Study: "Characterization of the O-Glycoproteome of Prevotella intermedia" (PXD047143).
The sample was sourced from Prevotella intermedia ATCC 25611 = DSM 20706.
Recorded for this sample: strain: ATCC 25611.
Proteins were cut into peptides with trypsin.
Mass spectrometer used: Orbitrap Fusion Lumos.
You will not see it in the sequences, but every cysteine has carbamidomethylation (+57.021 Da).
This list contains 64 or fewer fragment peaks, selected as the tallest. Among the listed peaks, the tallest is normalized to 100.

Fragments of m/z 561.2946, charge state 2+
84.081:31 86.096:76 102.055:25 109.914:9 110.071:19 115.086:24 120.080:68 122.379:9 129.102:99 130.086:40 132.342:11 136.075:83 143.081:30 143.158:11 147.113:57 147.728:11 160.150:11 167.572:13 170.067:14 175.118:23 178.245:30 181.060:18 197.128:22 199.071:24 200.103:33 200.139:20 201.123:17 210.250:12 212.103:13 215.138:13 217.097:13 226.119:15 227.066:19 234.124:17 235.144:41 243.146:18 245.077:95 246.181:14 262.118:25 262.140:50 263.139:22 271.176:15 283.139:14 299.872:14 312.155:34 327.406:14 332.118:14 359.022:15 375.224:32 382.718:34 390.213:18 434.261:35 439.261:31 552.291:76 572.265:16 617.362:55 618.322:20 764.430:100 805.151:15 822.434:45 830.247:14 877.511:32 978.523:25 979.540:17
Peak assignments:
immonium K-NH3 84.081
immonium L/I 86.096
a1 102.055
immonium F 120.080
y1-H2O 129.102
y1-NH3 130.086
y1 147.113
b2-H2O 227.066
internal FN-CO 234.124
internal NK 243.146
b2 245.077
internal FN 262.118
y2 262.140
y3 375.224
y6^2+ 382.718
internal FNK 390.213
y7^2+ 439.261
p-H2O^2+ 552.291
y5 617.362
y6 764.430
y7 877.511
Peptide matches: {"EDIFNKIDK": "very high"}
Mods: none; Elemental formula: C50H80N12O17; Calculated monoisotopic mass: 1120.5764 Da; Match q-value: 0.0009; Order not shown by the fragments: E1-D2, N5-K6